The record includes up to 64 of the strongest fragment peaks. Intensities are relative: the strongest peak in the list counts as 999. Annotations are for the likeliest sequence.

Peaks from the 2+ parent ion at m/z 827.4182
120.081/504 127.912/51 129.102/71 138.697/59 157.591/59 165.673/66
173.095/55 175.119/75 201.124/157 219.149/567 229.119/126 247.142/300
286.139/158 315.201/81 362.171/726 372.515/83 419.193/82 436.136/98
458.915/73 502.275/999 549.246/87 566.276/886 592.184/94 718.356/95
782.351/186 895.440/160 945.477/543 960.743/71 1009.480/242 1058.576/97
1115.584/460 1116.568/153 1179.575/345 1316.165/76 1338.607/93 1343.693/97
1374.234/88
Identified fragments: y4-CH4SO 502.28; y4 566.28; b3 362.17; a2 219.15; y8-CH4SO 945.48; immonium F 120.08; y10-CH4SO 1115.58; y10 1179.58; b2 247.14; y8 1009.48; y6 782.35; y7 895.44; int. DIG 286.14; int. DI-CO 201.12; int. DI 229.12; y12-CH4SO 1343.69; y6-CH4SO 718.36; y4-NH3 549.25; y1 175.12
Proposed sequence: FVDIGINLTDPM[Oxidation]FR
Reliability: high
PTMs: oxidation on M12
Chemical formula: C75H116N18O22S
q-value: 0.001

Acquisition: Protein digestion was performed with trypsin. Instrument = Orbitrap Fusion Lumos.